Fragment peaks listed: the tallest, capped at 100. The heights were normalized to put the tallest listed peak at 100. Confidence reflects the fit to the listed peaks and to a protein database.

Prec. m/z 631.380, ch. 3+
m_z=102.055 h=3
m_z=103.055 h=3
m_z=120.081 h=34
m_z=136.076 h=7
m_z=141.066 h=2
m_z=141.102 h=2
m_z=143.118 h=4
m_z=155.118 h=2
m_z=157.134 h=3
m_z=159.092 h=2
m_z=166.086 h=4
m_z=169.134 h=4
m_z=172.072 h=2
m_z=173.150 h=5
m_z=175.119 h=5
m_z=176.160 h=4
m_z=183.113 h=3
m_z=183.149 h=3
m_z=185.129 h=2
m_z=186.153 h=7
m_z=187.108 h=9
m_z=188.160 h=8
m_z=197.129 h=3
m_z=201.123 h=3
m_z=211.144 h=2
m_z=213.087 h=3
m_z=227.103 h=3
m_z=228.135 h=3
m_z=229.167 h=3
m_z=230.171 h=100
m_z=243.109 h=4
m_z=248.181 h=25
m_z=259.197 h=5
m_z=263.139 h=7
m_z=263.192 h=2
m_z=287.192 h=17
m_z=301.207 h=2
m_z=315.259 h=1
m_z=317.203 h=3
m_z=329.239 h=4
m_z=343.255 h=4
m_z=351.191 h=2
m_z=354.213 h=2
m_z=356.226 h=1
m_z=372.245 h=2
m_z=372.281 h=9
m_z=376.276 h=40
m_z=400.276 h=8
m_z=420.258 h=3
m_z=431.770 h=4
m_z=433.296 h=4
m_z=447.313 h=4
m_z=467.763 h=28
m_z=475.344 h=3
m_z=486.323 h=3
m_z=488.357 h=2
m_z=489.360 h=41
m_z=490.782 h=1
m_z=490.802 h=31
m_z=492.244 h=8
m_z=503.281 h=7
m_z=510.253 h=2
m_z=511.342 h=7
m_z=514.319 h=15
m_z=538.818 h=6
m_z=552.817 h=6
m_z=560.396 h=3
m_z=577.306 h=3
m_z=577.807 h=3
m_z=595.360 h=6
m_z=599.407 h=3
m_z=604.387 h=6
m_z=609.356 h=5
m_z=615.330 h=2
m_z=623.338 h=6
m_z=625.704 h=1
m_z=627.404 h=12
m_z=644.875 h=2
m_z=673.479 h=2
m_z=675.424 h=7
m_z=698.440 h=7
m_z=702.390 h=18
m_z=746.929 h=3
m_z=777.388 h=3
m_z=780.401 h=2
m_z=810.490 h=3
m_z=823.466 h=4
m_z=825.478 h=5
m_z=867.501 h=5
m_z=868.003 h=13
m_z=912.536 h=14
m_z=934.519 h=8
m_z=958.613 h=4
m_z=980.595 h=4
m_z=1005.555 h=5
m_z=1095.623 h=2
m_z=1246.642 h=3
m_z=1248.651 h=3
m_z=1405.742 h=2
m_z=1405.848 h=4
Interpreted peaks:
ion	m/z
whole tag	230.171
a1	259.197
b1	287.192
a2	372.281
y1	376.276
b2	400.276
a3	486.323
y2	489.360
b3	514.319
a4	599.407
y3	604.387
precursor-NH3+++	625.704
b4	627.404
y4	675.424
b5	698.440
y12++	746.929
b7	934.519
y7	958.613
b8	1005.555
y8	1095.623
Ranked matches:
1. [+229.1629]-GINLAVDAVLADLK[+229.1629], carrying a sodium ion in place of a proton (+21.982 Da) at an undetermined site: fairly high, 90%
Species: Emiliania huxleyi

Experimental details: The sample analysed here came from Emiliania huxleyi. Digestion of the proteins employed trypsin. MS2 spectra: HCD, acquired on Q Exactive HF.